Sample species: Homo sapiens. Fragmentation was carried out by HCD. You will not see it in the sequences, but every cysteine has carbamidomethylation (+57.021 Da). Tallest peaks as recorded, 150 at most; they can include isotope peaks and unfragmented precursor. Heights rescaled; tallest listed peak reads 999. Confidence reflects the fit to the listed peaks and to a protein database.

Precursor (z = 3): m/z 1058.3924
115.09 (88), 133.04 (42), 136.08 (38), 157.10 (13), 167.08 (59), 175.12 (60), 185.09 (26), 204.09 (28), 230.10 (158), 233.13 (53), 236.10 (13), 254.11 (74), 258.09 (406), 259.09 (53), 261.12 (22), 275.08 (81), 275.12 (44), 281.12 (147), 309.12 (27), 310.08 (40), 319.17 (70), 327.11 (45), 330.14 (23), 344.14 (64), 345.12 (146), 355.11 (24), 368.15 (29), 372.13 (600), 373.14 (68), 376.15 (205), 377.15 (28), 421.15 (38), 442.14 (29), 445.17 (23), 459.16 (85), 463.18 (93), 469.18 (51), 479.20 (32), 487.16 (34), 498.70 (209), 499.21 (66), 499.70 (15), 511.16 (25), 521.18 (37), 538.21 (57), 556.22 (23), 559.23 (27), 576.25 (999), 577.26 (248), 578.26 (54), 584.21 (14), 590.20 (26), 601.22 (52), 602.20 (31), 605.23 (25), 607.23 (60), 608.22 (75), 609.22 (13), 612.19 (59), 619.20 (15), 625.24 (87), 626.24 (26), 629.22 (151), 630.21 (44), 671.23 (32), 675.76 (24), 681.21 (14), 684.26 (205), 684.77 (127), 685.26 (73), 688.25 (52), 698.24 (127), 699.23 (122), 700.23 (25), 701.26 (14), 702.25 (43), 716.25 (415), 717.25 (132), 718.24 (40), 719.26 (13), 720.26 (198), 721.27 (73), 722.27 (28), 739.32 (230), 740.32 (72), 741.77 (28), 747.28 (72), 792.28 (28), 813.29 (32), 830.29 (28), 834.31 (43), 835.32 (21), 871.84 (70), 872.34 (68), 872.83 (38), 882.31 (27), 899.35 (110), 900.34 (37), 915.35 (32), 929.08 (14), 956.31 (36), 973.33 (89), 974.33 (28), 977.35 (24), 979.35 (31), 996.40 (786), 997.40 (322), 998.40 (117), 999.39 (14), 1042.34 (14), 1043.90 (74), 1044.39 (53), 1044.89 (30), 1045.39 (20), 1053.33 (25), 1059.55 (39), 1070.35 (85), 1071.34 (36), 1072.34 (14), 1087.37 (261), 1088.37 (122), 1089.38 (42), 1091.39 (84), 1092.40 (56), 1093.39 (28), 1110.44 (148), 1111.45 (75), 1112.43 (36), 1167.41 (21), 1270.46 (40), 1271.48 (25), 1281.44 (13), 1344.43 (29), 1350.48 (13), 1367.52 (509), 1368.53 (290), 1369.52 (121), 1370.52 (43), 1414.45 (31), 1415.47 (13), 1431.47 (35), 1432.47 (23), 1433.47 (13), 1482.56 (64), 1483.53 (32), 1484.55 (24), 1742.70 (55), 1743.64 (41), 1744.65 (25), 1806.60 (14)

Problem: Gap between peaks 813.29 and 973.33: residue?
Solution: A gap of 160.04 fits cysteine (C) with carbamidomethylation, residue mass 160.03.

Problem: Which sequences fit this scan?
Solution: {"PCNPCSPCNPCSPYDPCNPCYPCGSR": "99%"}

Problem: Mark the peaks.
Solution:
m/z 133.04: imm C(cam)
m/z 136.08: imm Y
m/z 157.10: int SP-CO
m/z 167.08: int SP-H2O
m/z 175.12: y1
m/z 185.09: int SP
m/z 230.10: a2
m/z 233.13: int PY-CO
m/z 258.09: b2
m/z 259.09: b2 isotope
m/z 261.12: int PY
m/z 275.08: int CN
m/z 319.17: y3
m/z 327.11: int PCS-H2O
m/z 344.14: a3
m/z 345.12: int PCS
m/z 355.11: b3-NH3
m/z 372.13: b3
m/z 373.14: b3 isotope
m/z 376.15: int PYD
m/z 377.15: int PYD isotope
m/z 421.15: int PCY
m/z 459.16: int NPCS
m/z 463.18: int SPYD
m/z 469.18: b4
m/z 479.20: y4
m/z 487.16: int DPCN
m/z 498.70: y8++
m/z 499.21: y8++ isotope
m/z 499.70: y8++ 2nd isotope
m/z 559.23: y5-NH3
m/z 576.25: y5
m/z 577.26: y5 isotope
m/z 578.26: y5 2nd isotope
m/z 601.22: a5
m/z 602.20: int PCSPC
m/z 612.19: b5-NH3
m/z 629.22: b5
m/z 630.21: b5 isotope
m/z 675.76: y11-NH3++
m/z 684.26: y11++
m/z 684.77: y11++ isotope
m/z 685.26: y11++ 2nd isotope
m/z 688.25: a6
m/z 698.24: b6-H2O
m/z 699.23: b6-NH3
m/z 700.23: b6-NH3 isotope
m/z 716.25: b6
m/z 717.25: b6 isotope
m/z 720.26: int PCSPYD
m/z 721.27: int PCSPYD isotope
m/z 722.27: int PCSPYD 2nd isotope
m/z 739.32: y6
m/z 740.32: y6 isotope
m/z 741.77: y12++
m/z 747.28: int PYDPCN
m/z 792.28: int PCNPCY
m/z 813.29: b7
m/z 871.84: y14++
m/z 872.34: y14++ isotope
m/z 872.83: y14++ 2nd isotope
m/z 882.31: y7-NH3
m/z 899.35: y7
m/z 900.34: y7 isotope
m/z 915.35: y15++
m/z 956.31: b8-NH3
m/z 973.33: b8
m/z 974.33: b8 isotope
m/z 996.40: y8
m/z 997.40: y8 isotope
m/z 998.40: y8 2nd isotope
m/z 1043.90: y17++
m/z 1070.35: b9-NH3
m/z 1071.34: b9-NH3 isotope
m/z 1072.34: b9-NH3 2nd isotope
m/z 1087.37: b9
m/z 1088.37: b9 isotope
m/z 1089.38: b9 2nd isotope
m/z 1110.44: y9
m/z 1111.45: y9 isotope
m/z 1167.41: b10-NH3
m/z 1270.46: y10
m/z 1367.52: y11
m/z 1368.53: y11 isotope
m/z 1414.45: b12-NH3
m/z 1431.47: b12
m/z 1432.47: b12 isotope
m/z 1433.47: b12 2nd isotope
m/z 1482.56: y12

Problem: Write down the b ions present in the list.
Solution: b2, b3, b4, b5, b6, b7, b8, b9 and b12.

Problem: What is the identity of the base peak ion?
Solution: Peak m/z 576.25 -> y5: the last 5 residues (PCGSR), charge 1+.

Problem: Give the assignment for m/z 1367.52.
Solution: The peak at m/z 1367.52 comes from y11, that is, the last 11 residues (PCNPCYPCGSR), charge 1+.